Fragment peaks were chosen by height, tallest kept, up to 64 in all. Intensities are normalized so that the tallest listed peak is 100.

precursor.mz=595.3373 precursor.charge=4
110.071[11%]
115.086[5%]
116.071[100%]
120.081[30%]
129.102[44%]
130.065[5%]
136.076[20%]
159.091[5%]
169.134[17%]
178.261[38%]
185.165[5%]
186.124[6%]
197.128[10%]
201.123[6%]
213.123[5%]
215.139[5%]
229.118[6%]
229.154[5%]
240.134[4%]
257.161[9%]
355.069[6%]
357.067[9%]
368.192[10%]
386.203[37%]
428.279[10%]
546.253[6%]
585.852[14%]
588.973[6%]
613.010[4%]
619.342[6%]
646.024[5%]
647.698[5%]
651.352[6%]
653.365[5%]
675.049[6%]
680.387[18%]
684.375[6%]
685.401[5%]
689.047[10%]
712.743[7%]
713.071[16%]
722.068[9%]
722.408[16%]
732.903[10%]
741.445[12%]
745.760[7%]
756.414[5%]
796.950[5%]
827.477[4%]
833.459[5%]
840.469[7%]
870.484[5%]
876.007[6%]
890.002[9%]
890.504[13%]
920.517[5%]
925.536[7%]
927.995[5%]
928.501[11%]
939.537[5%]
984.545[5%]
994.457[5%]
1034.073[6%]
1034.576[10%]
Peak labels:
mz,ion
116.071,y1 +P
215.139,y2 +V
257.161,b3 +AGK
386.203,b4 +E
653.365,b7 +PGL
732.903,b13++
796.950,b14++ +K
870.484,b15++ +F
927.995,b16++ +D
984.545,b17++ +L
1034.073,b18++ +V
722.068,b19+++ +P
197.128,y2-H2O
939.537,y16-H2O++
240.134,b3-NH3
120.081,b3-H2O++
368.192,b4-H2O
159.091,imm W
722.408,b19+++ iso1
928.501,b16++ iso1
1034.576,b18++ iso1
Proposed peptide: AGKEPGLQIWRVEKFDLVPVP
P(correct): 0.99
Next best: none in contention
Modified residues: none
Formula: C112H176N28O29
Calculated monoisotopic mass: 2377.3158 Da
Precursor mass error: +1.8 ppm
Bond coverage: 11 of 20
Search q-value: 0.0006
Measured neutral mass: 2377.320 Da
Order not fixed by the main ion series: A1-K3, P5-L7, Q8-E13

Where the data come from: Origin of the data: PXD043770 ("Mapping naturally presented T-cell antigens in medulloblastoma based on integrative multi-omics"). Derived from Homo sapiens. Conditions of this sample: material: brain tumor tissue; clinical group: medulloblastoma; extract: HLA class II immunoprecipitation (Tü39 and L243). No protease step here; the peptides were measured undigested. Data were collected with HCD fragmentation on Orbitrap Fusion Lumos.